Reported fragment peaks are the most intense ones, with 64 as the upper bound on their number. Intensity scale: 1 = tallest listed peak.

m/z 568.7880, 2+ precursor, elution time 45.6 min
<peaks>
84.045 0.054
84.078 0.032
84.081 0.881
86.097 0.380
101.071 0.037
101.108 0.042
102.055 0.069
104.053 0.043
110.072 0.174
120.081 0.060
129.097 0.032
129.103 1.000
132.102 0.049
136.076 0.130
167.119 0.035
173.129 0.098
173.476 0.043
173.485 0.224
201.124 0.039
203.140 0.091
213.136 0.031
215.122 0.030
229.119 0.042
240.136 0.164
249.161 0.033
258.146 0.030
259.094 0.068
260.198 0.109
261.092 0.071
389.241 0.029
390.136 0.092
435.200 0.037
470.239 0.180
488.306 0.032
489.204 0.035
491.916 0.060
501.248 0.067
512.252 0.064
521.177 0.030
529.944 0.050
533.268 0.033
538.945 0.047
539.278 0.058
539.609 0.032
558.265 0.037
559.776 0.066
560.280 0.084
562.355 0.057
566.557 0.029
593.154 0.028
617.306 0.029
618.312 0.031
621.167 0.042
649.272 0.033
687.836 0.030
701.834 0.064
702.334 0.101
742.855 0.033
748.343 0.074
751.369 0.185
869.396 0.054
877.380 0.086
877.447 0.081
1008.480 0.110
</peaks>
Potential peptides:
1. KMMEEVEKL, 0.99
Modifications: none; Chemical formula: C48H85N11O16S2; Monoisotopic mass: 1135.5617 Da; Precursor mass error: -0.2 ppm; Explained intensity: 36%; Bonds covered: 6 of 8; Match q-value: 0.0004; Source protein: DnaJ homolog subfamily C member 2 (DNAJC2, Q99543); Protein's organism: Homo sapiens
Ion assignments:
* 84.081 = imm K-NH3
* 86.097 = imm L/I
* 1008.480 = y(8)
* 260.198 = y(2)
* 877.380 = b(7)
* 560.280 = p-NH3^2
* 877.447 = y(7)
* 748.343 = b(6)
* 102.055 = imm E
* 559.776 = p-H2O^2
* 84.045 = imm E-H2O
* 132.102 = y(1)
* 104.053 = imm M
* 101.108 = a(1)
* 649.272 = b(5)
* 488.306 = y(4)
* 389.241 = y(3)

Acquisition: This sample is of Homo sapiens origin. No protease step here; the peptides were measured undigested. Recorded with HCD fragmentation (instrument: Orbitrap Fusion).